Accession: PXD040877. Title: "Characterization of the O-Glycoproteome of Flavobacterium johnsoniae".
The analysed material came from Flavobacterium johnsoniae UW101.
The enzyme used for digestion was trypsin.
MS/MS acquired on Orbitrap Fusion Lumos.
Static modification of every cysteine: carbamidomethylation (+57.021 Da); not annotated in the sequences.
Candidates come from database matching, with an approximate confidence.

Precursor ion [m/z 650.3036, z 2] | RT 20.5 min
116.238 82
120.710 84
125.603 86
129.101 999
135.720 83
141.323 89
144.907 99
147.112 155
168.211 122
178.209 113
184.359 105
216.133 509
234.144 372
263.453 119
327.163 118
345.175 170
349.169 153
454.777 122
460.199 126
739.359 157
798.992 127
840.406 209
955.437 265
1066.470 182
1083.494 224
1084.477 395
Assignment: SKEN(deam)TYNLDSK
Estimated probability: 0.99
PTMs: deamidation on N4; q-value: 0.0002; Protein's organism: Flavobacterium johnsoniae; Observed mass: 1298.593 Da; Stretches of unproven order: S1-K2, Y6-L8
Peak assignments:
129.10  y1-H2O
216.13  b2
1084.48  y9
234.14  y2
955.44  y8
840.41  y7
1066.47  b9
345.18  b3
739.36  y6
147.11  y1
349.17  y3
460.20  b4
327.16  b3-H2O